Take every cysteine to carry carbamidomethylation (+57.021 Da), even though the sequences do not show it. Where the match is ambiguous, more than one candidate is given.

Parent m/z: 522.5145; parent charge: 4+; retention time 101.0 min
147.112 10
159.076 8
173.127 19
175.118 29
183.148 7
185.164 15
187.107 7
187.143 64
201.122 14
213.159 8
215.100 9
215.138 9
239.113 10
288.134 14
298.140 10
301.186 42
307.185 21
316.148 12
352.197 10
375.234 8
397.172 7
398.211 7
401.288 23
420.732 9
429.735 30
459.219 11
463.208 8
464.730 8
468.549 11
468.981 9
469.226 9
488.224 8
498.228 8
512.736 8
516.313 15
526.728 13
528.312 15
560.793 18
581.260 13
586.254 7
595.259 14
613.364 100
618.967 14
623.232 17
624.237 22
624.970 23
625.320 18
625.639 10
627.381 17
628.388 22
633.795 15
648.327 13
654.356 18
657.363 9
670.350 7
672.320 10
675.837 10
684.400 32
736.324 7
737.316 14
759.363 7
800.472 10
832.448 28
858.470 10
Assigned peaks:
y1 175.118
y3 401.288
y4 516.313
y5 613.364
y5^2 307.185
y6 684.400
y12^2 560.793
y13^2 625.320
y14^2 675.837
y18^3 624.970
y18^4 468.981
b2 215.138
b3 352.197
b9^2 512.736
b13^2 633.795
b14^3 468.549
a2 187.143
int. HT 239.113
Candidate: TIHTFHTEGAGGGHAPDIIR
Posterior probability: 0.99
Share of listed intensity explained: 42% | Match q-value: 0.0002 | Precursor neutral mass: 2086.029 Da

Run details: Recorded for this sample: organism: Synechococcus; treatment: cyanophage infection. Proteolysis was carried out with trypsin. Mass spectrometer: Q Exactive. Fragmentation method: HCD.